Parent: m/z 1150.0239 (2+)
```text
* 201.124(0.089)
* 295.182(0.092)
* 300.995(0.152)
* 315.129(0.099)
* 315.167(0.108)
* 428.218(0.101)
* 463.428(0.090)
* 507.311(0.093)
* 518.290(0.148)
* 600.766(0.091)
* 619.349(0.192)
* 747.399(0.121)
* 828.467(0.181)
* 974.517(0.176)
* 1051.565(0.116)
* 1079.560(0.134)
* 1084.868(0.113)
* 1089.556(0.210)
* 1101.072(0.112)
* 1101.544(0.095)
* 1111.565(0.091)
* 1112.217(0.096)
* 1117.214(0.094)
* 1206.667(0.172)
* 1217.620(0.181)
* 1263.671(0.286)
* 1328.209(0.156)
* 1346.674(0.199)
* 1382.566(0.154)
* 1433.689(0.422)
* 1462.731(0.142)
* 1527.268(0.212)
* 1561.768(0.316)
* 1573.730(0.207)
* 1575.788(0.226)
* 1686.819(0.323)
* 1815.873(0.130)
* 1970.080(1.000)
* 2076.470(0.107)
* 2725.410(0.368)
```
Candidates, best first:
1. TVNAELS(+79.97)ASEQDNLQTTLER - 98%
Modifications: phosphorylation on S7
Molecular formula: C90H152N27O41P
Precursor error: -1.9 ppm
Explained intensity: 35%
Bonds covered: 10 of 19
Source protein: DNA repair protein complementing XP-C cells (XPC, Q01831)
Species: Homo sapiens
Measured neutral mass: 2298.033 Da
Cleavage: one end was not made by the enzyme
Labelled peaks: 201.12: b2+, 315.13: internal NAE, 315.17: b3+, 518.29: y4+, 619.35: y5+, 747.40: y6+, 974.52: y8+, 1089.56: y9+, 1217.62: y10+, 1346.67: y11+, 1433.69: y12+, 1573.73: y14-H3PO4+, 1686.82: y15-H3PO4+, 1815.87: y16-H3PO4+

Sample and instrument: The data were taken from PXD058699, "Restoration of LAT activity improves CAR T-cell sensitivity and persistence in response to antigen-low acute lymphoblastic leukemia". Taxon: Homo sapiens. The protease used was trypsin. Spectra from Q Exactive HF-X. Processing: isotope clusters collapsed and converted to charge 1; other peaks left as measured.